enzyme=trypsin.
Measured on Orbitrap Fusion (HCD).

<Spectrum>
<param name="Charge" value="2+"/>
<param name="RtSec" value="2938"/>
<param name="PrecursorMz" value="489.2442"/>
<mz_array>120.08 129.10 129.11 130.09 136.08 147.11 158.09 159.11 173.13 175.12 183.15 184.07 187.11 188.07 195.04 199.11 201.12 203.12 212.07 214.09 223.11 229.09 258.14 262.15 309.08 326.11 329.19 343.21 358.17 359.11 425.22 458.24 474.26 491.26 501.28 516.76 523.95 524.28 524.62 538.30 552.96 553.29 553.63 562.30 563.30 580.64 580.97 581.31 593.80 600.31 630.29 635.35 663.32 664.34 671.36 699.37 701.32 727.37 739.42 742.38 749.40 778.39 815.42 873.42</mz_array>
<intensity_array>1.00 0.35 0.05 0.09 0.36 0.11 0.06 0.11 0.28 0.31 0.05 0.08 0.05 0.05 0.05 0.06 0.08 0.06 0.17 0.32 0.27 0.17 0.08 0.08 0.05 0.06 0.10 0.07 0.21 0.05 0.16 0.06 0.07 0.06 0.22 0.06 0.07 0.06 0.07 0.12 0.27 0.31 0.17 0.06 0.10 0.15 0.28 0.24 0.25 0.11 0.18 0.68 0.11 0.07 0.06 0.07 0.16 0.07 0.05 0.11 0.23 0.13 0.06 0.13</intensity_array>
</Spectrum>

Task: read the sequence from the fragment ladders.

The precursor m/z of 489.2442 at charge 2+ translates to a neutral mass of 976.474 Da.

y ladder as read from the C-terminus, with water plus a proton (19.018) as the base:
y1 175.12: +156.10 = R
y2 262.15: +87.03 = S
y3 425.22: +163.07 = Y
y4 538.30: +113.08 = L/I
y5 635.35: +97.05 = P
y6 749.40: +114.05 = N
Gap from the last y ion to MH+: 228.08 = a gap (could be M + P, or N + N, in either order)

What the steps support is [gap 228.08]NPLYSR; they leave the rest open. Read L as L or I.

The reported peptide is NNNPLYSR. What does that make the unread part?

NN accounts for the 228.08 gap (calc. 228.086).
Calculated mass 976.473 Da; observed 976.474 Da.

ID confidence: 0.99
Annotation:
175.12  y1
262.15  y2
425.22  y3
538.30  y4
635.35  y5
749.40  y6
229.09  b2
158.09  y1-NH3
212.07  b2-NH3
326.11  b3-NH3
129.11  Imm-R
136.08  Imm-Y